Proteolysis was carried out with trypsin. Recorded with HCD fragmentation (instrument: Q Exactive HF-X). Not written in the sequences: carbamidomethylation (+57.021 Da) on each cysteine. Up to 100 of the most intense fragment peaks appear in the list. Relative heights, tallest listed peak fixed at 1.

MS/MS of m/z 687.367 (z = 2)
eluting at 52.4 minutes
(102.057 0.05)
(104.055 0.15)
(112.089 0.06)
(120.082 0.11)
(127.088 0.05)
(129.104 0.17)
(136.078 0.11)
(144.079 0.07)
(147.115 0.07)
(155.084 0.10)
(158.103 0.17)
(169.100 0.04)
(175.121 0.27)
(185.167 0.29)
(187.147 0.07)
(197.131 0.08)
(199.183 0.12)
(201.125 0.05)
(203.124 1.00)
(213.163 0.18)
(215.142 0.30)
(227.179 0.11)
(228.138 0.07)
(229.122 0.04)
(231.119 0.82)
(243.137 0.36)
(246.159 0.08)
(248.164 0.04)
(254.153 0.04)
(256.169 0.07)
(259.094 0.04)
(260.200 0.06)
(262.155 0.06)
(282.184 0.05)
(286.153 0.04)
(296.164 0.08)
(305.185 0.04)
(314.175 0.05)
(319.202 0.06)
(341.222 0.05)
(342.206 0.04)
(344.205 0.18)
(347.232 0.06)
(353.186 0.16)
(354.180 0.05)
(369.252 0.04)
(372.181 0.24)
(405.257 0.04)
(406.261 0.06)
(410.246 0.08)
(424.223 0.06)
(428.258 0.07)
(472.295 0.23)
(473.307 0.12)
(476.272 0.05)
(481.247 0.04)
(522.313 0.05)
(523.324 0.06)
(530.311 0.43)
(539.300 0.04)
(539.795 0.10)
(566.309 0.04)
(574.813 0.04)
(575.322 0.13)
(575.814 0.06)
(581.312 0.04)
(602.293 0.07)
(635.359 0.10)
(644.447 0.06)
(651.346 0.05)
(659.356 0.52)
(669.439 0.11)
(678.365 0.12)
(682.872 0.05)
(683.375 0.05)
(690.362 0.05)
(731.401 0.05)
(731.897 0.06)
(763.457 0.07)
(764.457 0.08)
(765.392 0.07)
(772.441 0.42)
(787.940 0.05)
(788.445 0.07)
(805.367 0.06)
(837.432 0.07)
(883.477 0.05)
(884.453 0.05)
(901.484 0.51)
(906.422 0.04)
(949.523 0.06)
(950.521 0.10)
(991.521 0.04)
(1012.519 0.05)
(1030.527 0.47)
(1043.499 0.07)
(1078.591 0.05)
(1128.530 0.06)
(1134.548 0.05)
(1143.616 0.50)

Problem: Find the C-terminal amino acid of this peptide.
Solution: R, that is, arginine.

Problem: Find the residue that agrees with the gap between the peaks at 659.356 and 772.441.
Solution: The separation is 113.085, consistent with leucine or isoleucine (L/I) at residue mass 113.084.

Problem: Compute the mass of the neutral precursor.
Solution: 1372.719 Da, the result of (m/z minus 1.00728) times 2.

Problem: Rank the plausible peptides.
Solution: MVLEEIEGNIAR
Reliability: 99%

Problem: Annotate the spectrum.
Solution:
m/z 175.121: y1
m/z 246.159: y2
m/z 530.311: y5
m/z 659.356: y6
m/z 772.441: y7
m/z 901.484: y8
m/z 1030.527: y9
m/z 1143.616: y10
m/z 231.119: b2
m/z 344.205: b3
m/z 602.293: b5
m/z 883.477: y8-H2O
m/z 884.453: y8-NH3
m/z 1012.519: y9-H2O
m/z 203.124: a2
m/z 678.365: precursor-H2O 2+
m/z 185.167: internal-VL-CO
m/z 213.163: internal-VL
m/z 215.142: internal-LE-CO
m/z 228.138: internal-NI
m/z 243.137: internal-LE
m/z 259.094: internal-EE
m/z 342.206: internal-VLE
m/z 372.181: internal-LEE
m/z 102.057: immonium E
m/z 104.055: immonium M
m/z 112.089: immonium R-NH3

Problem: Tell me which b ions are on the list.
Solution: b2, b3 and b5.

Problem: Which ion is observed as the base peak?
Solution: The m/z 203.124 peak is a2, meaning the first 2 residues (MV), charge 1+, minus CO.

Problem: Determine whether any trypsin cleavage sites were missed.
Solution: No missed sites.